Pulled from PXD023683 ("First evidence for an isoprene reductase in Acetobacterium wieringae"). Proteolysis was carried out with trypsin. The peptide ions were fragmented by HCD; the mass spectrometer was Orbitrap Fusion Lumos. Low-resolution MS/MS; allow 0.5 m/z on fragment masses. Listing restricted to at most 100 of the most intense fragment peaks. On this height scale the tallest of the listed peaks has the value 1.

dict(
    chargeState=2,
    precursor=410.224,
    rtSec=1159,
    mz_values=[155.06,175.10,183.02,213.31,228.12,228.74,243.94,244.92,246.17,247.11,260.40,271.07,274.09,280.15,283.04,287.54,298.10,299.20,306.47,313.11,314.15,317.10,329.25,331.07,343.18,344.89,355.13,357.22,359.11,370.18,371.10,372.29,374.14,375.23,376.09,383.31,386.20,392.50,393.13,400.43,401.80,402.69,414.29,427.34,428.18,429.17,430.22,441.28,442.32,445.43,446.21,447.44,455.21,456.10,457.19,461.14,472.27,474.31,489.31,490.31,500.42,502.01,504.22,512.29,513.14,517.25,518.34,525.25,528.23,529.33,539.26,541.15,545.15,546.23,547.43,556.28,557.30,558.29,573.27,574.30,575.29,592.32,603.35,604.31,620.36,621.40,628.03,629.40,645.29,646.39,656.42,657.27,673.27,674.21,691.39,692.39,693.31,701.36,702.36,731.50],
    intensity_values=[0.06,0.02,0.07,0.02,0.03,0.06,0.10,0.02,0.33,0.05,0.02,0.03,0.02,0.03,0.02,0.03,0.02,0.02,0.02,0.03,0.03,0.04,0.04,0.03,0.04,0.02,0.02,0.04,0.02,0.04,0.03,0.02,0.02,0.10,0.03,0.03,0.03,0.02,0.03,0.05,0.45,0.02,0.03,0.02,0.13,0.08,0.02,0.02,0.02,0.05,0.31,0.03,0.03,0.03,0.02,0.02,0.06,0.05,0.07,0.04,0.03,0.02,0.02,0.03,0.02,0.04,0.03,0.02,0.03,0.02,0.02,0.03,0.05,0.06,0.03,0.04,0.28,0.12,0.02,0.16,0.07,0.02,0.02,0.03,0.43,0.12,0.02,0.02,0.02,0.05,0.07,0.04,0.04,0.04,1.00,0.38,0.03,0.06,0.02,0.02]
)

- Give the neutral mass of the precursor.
  818.433 Da, found by subtracting 1.00728 from the m/z and multiplying the difference by 2.

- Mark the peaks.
  246.17 = y2; 375.23 = y3; 489.31 = y4; 620.36 = y5; 691.39 = y6; 574.30 = b5; 357.22 = y3-H2O; 472.27 = y4-NH3; 428.18 = b4-NH3; 556.28 = b5-H2O; 557.30 = b5-NH3; 376.09 = y3 13C; 558.29 = b5-NH3 13C; 575.29 = b5 13C; 621.40 = y5 13C; 692.39 = y6 13C

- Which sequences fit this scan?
  KAMNEVK, probability 99%

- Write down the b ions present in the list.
  b5.